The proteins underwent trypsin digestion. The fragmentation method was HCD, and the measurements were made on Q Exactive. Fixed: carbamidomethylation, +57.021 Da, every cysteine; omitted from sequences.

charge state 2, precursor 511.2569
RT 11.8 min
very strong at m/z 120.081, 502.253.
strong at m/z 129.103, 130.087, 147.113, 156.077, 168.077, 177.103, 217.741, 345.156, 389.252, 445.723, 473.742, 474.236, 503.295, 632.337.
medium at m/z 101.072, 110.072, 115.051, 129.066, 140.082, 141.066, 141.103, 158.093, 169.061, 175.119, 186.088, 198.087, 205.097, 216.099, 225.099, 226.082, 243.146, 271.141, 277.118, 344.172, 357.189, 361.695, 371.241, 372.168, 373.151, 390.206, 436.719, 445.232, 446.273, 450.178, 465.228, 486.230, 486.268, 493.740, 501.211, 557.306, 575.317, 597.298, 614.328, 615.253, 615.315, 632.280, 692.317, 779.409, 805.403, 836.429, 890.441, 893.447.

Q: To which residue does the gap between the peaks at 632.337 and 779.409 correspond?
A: They sit 147.072 apart, and that matches phenylalanine (F) (residue mass 147.068).

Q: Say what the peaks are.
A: 147.11 [y1], 389.25 [y2], 503.30 [y3], 632.34 [y4], 779.41 [y5], 390.21 [y5++], 836.43 [y6], 893.45 [y7], 186.09 [b2], 129.10 [y1-H2O], 130.09 [y1-NH3], 371.24 [y2-H2O], 486.27 [y3-NH3], 614.33 [y4-H2O], 615.32 [y4-NH3], 168.08 [b2-H2O], 169.06 [b2-NH3], 225.10 [b3-H2O], 226.08 [b3-NH3], 372.17 [b4-H2O], 373.15 [b4-NH3], 501.21 [b5-H2O], 615.25 [b6-H2O], 101.07 [a1], 158.09 [a2], 502.25 [parent-H2O++], 115.05 [internal GG], 177.10 [internal GF-CO], 205.10 [internal GF], 277.12 [internal FE], 357.19 [internal NK[+114.0429]], 486.23 [internal ENK[+114.0429]], 120.08 [F immonium]

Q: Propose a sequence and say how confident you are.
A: QGGFENK[+114.0429]K
Assignment confidence: firm, 99%
Alternative assignments: n/a

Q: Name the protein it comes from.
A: Gasdermin-E (GSDME, O60443), residues 241 to 248.

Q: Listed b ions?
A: b2.

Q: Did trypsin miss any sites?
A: Zero.

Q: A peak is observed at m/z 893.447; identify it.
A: m/z 893.447 is identified as y7, representing the last 7 residues (GGFENKK), charge 1+.